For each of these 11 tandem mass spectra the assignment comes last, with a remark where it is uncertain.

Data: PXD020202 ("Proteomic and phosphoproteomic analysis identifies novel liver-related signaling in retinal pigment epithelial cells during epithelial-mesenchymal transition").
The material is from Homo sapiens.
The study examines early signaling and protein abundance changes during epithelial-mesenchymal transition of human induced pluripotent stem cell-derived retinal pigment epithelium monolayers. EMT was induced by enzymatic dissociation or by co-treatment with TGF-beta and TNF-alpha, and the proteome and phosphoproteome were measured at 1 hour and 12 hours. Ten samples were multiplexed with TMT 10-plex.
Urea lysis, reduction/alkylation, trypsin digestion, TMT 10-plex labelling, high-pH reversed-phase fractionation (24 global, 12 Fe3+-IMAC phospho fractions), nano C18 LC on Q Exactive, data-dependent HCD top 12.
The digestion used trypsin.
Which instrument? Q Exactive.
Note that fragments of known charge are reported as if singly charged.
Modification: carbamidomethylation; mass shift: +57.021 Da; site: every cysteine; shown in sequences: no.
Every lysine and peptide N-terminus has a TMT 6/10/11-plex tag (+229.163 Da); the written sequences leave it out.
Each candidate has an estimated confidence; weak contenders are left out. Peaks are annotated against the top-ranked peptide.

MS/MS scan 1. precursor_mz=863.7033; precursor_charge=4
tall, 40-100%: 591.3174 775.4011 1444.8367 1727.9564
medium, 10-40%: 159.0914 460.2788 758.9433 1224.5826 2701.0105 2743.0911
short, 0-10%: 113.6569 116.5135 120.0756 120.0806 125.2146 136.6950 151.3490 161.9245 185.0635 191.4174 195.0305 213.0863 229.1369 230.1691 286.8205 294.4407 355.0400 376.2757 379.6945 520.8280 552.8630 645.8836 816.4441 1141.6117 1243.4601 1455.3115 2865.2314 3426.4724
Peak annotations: y1+ +K at 376.2757, y9+ at 1444.8367, y12+ +PDA at 1727.9564, b2+ +MV at 460.2788, b3+ +M at 591.3174, b5+ +PS at 775.4011, internal PD at 213.0863, imm. F at 120.0806, imm. W at 159.0914, tag ion at 230.1691
Proposed peptide: MVMPSWFDLMGLSPDAPEDEAGIKK (very likely, 90%)

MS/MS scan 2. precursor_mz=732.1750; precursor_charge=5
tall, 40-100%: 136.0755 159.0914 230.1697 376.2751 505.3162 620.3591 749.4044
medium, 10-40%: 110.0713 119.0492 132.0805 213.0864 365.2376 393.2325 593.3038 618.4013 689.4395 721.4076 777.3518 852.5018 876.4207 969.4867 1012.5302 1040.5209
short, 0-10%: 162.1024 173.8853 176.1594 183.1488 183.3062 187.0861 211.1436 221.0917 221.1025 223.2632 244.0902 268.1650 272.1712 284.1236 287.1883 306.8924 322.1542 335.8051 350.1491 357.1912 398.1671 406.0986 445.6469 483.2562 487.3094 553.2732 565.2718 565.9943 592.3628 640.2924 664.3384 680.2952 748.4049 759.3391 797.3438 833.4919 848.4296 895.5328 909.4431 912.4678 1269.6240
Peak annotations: y1+ +K at 376.2751, y2+ +E at 505.3162, y3+ +L at 618.4013, y4+ +A at 689.4395, y5+ +Y at 852.5018, b1+ +Y at 393.2325, b3+ +LN at 620.3591, b4+ +E at 749.4044, b5+ +Y at 912.4678, b6+ +G at 969.4867, b7+ +A at 1040.5209, y2-H2O+ at 487.3094, a1+ at 365.2376, a3+ at 592.3628, a4+ at 721.4076, a7+ at 1012.5302, internal PL-CO at 183.1488, internal PL at 211.1436, internal PD at 213.0864, internal YG at 221.0917, internal NE at 244.0902, internal PLG at 268.1650, internal APD at 284.1236, internal YW-CO at 322.1542, internal YW at 350.1491, internal LGW at 357.1912, internal PDAGG at 398.1671, imm. H at 110.0713, imm. Y at 136.0755, imm. W at 159.0914, tag ion at 230.1697
Proposed peptide: YLNEYGAPDAGGLEHVPLGWSYWYALEK (very likely, 90%)

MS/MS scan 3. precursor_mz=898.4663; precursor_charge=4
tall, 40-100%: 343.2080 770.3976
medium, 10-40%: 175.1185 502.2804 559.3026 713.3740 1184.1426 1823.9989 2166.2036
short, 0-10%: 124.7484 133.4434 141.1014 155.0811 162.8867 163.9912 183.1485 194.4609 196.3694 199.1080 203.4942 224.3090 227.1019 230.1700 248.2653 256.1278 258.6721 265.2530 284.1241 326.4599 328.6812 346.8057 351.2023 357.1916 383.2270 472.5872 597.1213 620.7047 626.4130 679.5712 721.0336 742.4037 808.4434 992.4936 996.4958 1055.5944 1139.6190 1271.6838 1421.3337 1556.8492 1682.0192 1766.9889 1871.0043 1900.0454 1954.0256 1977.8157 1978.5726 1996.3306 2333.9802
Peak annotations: y1+ +R at 175.1185, y3+ +PA at 343.2080, y20+ at 2166.2036, b4+ at 502.2804, b5+ +G at 559.3026, b7+ +PG at 713.3740, b8+ +G at 770.3976, b10+ +PE at 996.4958, y21-NH3++ at 1139.6190, a8+ at 742.4037, internal GP at 155.0811, internal PE-CO at 199.1080, internal PE at 227.1019, internal GPE at 284.1241, internal PITA at 383.2270, tag ion at 230.1700
Proposed peptide: GTGGGPGGPEGGDAEGPITALTFLYLPRPPADPAR (toss-up, 60%)

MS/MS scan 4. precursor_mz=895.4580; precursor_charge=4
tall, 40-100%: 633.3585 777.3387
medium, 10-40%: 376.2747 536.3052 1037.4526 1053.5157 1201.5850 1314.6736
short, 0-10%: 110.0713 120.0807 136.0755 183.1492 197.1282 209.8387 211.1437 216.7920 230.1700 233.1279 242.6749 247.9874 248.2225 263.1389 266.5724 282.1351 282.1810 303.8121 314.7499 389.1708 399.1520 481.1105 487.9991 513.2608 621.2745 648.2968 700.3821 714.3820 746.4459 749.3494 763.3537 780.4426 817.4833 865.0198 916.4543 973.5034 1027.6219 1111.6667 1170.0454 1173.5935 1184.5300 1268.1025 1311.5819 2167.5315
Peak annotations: y1+ +K at 376.2747, y2+ +C at 536.3052, y3+ +P at 633.3585, y4+ +L at 746.4459, y5+ +A at 817.4833, y7+ +PL at 1027.6219, b4+ at 648.2968, b5+ +E at 777.3387, b7+ +PY at 1037.4526, b8+ +F at 1184.5300, b21-NH3++ at 1268.1025, a5+ at 749.3494, internal PL-CO at 183.1492, internal PL at 211.1437, internal PLA at 282.1810, imm. H at 110.0713, imm. F at 120.0807, imm. Y at 136.0755, tag ion at 230.1700
Proposed peptide: GCSNEPYFGSLTALVCQHSITPLALPCK (very likely, 90%)

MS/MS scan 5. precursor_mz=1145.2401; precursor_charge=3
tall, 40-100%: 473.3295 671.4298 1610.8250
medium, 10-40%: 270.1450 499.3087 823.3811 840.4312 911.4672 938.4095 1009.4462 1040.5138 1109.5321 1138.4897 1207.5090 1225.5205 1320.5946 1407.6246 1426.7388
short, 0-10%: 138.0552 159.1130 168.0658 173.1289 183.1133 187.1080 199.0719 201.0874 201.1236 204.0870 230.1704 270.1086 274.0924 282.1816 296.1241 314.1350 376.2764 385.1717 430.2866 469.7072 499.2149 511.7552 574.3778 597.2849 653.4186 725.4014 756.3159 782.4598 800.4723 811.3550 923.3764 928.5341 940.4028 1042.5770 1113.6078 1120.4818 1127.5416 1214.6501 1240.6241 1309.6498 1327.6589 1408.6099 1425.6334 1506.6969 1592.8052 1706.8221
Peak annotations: y1+ +K at 376.2764, y2+ +P at 473.3295, y3+ +T at 574.3778, y4+ +P at 671.4298, y5+ +E at 800.4723, y6+ +Q at 928.5341, y7+ +N at 1042.5770, y8+ +A at 1113.6078, y9+ +T at 1214.6501, y11+ +PD at 1426.7388, y13+ +PS at 1610.8250, b2+ +SL at 430.2866, b3+ +S[Phospho] at 597.2849, b5+ +PE at 823.3811, b6+ +D at 938.4095, b7+ +A at 1009.4462, b8+ +E at 1138.4897, b9+ +S at 1225.5205, b11+ +LS at 1425.6334, y4-H2O+ at 653.4186, y5-H2O+ at 782.4598, y13-H2O+ at 1592.8052, b3-H3PO4+ at 499.3087, b5-H3PO4+ at 725.4014, b6-H3PO4+ at 840.4312, b7-H3PO4+ at 911.4672, b8-H3PO4+ at 1040.5138, b8-H2O+ at 1120.4818, b9-H3PO4+ at 1127.5416, b9-H2O+ at 1207.5090, b10-H3PO4+ at 1240.6241, b10-H2O+ at 1320.5946, b11-H3PO4+ at 1327.6589, b11-H2O+ at 1407.6246, b12-H2O+ at 1506.6969, b14-H2O+ at 1706.8221, internal SV-CO at 159.1130, internal SL-CO at 173.1289, internal SL-H2O at 183.1133, internal SV at 187.1080, internal AE at 201.0874, internal SL at 201.1236, internal PDT-H2O at 296.1241, internal PDT at 314.1350, internal PDTA at 385.1717, internal PDTAN at 499.2149, tag ion at 230.1704
Proposed peptide: SLS[Phospho]PEDAESLSVLSVPSPDTANQEPTPK (near certain, 99%)

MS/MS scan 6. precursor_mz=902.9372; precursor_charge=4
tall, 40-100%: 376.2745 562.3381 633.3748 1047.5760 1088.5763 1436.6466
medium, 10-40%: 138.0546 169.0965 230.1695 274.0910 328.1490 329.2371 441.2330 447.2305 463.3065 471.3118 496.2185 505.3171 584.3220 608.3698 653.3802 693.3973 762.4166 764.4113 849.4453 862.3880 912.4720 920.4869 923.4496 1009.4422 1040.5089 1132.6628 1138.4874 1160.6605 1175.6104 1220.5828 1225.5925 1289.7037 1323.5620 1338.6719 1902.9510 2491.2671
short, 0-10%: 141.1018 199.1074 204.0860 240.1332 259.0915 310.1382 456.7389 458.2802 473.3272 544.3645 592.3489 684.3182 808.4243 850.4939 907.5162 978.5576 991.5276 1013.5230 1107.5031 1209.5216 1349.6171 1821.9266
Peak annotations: y1+ +K at 376.2745, y2+ +E at 505.3171, y3+ +G at 562.3381, y4+ +A at 633.3748, y5+ +E at 762.4166, y6+ +S at 849.4453, y7+ +A at 920.4869, y8+ +A at 991.5276, y9+ +P at 1088.5763, y10+ +S at 1175.6104, b1+ +V at 329.2371, b2+ +E at 458.2802, b7+ at 1009.4422, b8+ +E at 1138.4874, b9+ +A at 1209.5216, b10+ +N at 1323.5620, b11+ +L at 1436.6466, b4-H3PO4+ at 584.3220, b6-H2O+ at 862.3880, b8-H3PO4+ at 1040.5089, b10-H3PO4+ at 1225.5925, b11-H3PO4+ at 1338.6719, internal PA-CO at 141.1018, internal PA at 169.0965, internal PT at 199.1074, internal PAA at 240.1332, internal EE at 259.0915, internal PTE-H2O at 310.1382, internal PTE at 328.1490, internal LPTE at 441.2330, internal PTELQD at 684.3182, tag ion at 230.1695
Proposed peptide: VEGS[Phospho]PTEEANLPTELQDNSLSPAASEAGEK (near certain, 99%)

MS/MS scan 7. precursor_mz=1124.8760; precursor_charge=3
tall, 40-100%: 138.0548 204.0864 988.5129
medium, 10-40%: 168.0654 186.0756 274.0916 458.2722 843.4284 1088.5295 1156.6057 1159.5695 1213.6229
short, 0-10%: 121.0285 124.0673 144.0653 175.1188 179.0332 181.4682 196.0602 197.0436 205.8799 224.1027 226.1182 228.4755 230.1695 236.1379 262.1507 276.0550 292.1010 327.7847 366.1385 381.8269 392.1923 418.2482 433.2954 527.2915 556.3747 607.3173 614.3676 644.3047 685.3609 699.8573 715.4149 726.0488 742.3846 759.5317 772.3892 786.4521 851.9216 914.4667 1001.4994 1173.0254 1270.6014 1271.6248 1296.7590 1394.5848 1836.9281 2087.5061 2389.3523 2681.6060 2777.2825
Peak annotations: y1+ +R at 175.1188, y2+ +S at 262.1507, y4+ +PV at 458.2722, b2+ +TS at 418.2482, b4+ +PV at 614.3676, b5+ +T at 715.4149, b6+ +A at 786.4521, b8+ +SD at 988.5129, b10+ +PA at 1156.6057, b11+ +G at 1213.6229, y5-H3PO4+ at 527.2915, y7-H3PO4+ at 685.3609, y8-H3PO4+ at 772.3892, y9-H3PO4+ at 843.4284, y10-H3PO4+ at 914.4667, y11-H3PO4+ at 1001.4994, y12-H3PO4+ at 1088.5295, y13-H3PO4+ at 1159.5695, internal PAG at 226.1182, tag ion at 230.1695
Proposed peptide: TSPVTASDPAGPSYAAATLQASSAASSAS[Phospho]PVSR (near certain, 98%)

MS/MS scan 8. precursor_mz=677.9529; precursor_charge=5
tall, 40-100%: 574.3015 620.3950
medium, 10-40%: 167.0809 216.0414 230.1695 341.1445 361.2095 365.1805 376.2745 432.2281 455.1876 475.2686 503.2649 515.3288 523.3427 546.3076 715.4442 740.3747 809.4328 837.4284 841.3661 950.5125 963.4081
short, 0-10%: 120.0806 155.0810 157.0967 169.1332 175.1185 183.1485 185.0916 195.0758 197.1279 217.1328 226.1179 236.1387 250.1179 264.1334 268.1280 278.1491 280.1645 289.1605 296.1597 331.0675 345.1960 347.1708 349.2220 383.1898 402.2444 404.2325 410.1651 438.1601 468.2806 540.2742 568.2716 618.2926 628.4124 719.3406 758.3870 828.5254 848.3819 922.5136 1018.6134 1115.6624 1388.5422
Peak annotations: y1+ +K at 376.2745, y2+ +F at 523.3427, y3+ +P at 620.3950, y7+ at 1018.6134, y8+ +P at 1115.6624, b1+ +D at 345.1960, b2+ +S at 432.2281, b3+ +A at 503.2649, b4+ +A at 574.3015, y5-NH3++ at 402.2444, b6-H3PO4+ at 740.3747, b7-H3PO4+ at 837.4284, b8-H3PO4+ at 950.5125, a2+ at 404.2325, a3+ at 475.2686, a4+ at 546.3076, internal PG at 155.0810, internal SP-CO at 157.0967, internal SP-H2O at 167.0809, internal PV-CO at 169.1332, internal SP at 185.0916, internal PV at 197.1279, internal PGA at 226.1179, internal PPT-H2O at 278.1491, internal PPT at 296.1597, internal PGAD at 341.1445, internal ADPV at 383.1898, internal PGADN at 455.1876, internal PGADNL at 568.2716, imm. F at 120.0806, tag ion at 230.1695
Proposed peptide: DSAAPS[Phospho]PIPGADNLSADPVVSPPTSIPFK (likely, 75%); alternatively DSAAPSPIPGADNLSADPVVS[Phospho]PPTSIPFK (long shot, 10%)

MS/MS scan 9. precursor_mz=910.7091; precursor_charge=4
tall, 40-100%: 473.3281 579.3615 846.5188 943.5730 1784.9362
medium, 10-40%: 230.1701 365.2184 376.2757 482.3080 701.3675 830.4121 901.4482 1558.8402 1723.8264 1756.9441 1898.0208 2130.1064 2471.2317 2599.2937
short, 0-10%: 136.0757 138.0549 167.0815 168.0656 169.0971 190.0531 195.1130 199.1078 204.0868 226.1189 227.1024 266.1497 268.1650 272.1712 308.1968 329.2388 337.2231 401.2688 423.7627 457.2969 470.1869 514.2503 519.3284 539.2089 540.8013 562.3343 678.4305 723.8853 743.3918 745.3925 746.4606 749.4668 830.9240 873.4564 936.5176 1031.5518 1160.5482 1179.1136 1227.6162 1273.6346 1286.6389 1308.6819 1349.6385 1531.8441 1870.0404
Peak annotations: y2+ +PR at 272.1712, y4+ +PL at 482.3080, y5+ +P at 579.3615, y6+ +V at 678.4305, y7+ +A at 749.4668, y8+ +P at 846.5188, y8++ at 423.7627, y9+ +P at 943.5730, b1+ +V at 329.2388, b2+ +Q at 457.2969, b4+ +ED at 701.3675, b5+ +E at 830.4121, b6+ +A at 901.4482, b12+ at 1558.8402, b14+ +PE at 1784.9362, b15+ +L at 1898.0208, y5-NH3+ at 562.3343, b17-H3PO4+ at 2130.1064, b20-H3PO4+ at 2471.2317, b21-H3PO4+ at 2599.2937, a6+ at 873.4564, a14+ at 1756.9441, internal AP at 169.0971, internal PP at 195.1130, internal PE-CO at 199.1078, internal QP at 226.1189, internal PE at 227.1024, internal APP at 266.1497, internal PAV at 268.1650, internal PPL at 308.1968, internal PPAV at 365.2184, internal PEDQ at 470.1869, imm. Y at 136.0757, tag ion at 230.1701
Proposed peptide: VQEDEAPPRPPLPELYS[Phospho]PEDQPPAVPPLPR (near certain, 99%)

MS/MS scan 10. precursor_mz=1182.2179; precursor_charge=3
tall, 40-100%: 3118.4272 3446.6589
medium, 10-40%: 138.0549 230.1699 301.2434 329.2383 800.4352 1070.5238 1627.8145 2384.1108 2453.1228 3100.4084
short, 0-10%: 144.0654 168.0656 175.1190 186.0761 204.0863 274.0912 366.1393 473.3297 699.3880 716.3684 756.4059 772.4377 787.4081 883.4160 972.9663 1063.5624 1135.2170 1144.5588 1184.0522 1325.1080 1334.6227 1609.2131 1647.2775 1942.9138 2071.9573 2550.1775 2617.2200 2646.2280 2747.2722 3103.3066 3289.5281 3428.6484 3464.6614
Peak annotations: y1+ +R at 175.1190, y7+ at 716.3684, y8+ +A at 787.4081, y11+ +PGE at 1070.5238, y17+ at 1627.8145, y20+ +GEE at 1942.9138, y21+ +E at 2071.9573, y24+ +PSQ at 2384.1108, b1+ +V at 329.2383, b5+ at 699.3880, b6+ +T at 800.4352, y24-NH3++ at 1184.0522, y25-H3PO4+ at 2453.1228, y26-H3PO4+ at 2550.1775, y32-H3PO4+ at 3118.4272, b9-H3PO4+ at 1063.5624, a1+ at 301.2434, a6+ at 772.4377, tag ion at 230.1699
Proposed peptide: VPSGETPPS[Phospho]PSQEGEEGSGLSRPGEAGLGGQER (very likely, 85%)

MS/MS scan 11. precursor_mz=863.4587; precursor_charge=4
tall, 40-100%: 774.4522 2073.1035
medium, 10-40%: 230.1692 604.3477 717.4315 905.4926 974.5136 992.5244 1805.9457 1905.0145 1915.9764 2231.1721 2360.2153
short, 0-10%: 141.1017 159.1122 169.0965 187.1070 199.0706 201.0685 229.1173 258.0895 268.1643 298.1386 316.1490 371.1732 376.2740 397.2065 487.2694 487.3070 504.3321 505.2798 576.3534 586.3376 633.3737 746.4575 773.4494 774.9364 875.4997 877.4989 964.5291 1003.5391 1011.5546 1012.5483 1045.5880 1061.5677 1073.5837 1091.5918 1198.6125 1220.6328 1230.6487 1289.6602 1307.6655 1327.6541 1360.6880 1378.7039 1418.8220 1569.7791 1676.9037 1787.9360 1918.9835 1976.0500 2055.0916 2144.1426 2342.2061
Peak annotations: y1+ +K at 376.2740, y2+ +Q at 504.3321, y3+ +E at 633.3737, y4+ +L at 746.4575, y5+ +E at 875.4997, y7+ +GE at 1061.5677, y8+ +K at 1418.8220, y10+ +EE at 1676.9037, y11+ +E at 1805.9457, y12+ +V at 1905.0145, y13+ +A at 1976.0500, y14+ +P at 2073.1035, y15+ +A at 2144.1426, y16+ +S at 2231.1721, y17+ +E at 2360.2153, b3+ +TSS at 505.2798, b4+ +V at 604.3477, b5+ +L at 717.4315, b6+ +G at 774.4522, b7+ +M at 905.4926, b8+ +S at 992.5244, b9+ +V at 1091.5918, b10+ +E at 1220.6328, b11+ +S at 1307.6655, b12+ +A at 1378.7039, y2-NH3+ at 487.3070, y11-H2O+ at 1787.9360, y14-H2O+ at 2055.0916, y17-H2O+ at 2342.2061, b3-H2O+ at 487.2694, b4-H2O+ at 586.3376, b8-H2O+ at 974.5136, b9-H2O+ at 1073.5837, b11-H2O+ at 1289.6602, b12-H2O+ at 1360.6880, a4+ at 576.3534, a7+ at 877.4989, a8+ at 964.5291, internal AP-CO at 141.1017, internal SV-CO at 159.1122, internal AP at 169.0965, internal SV at 187.1070, internal VE at 229.1173, internal PAV at 268.1643, internal SVE-H2O at 298.1386, internal SVE at 316.1490, internal PAVE at 397.2065, tag ion at 230.1692
Proposed peptide: TSSVLGMSVESAPAVEEEKGEELEQK (near certain, 99%)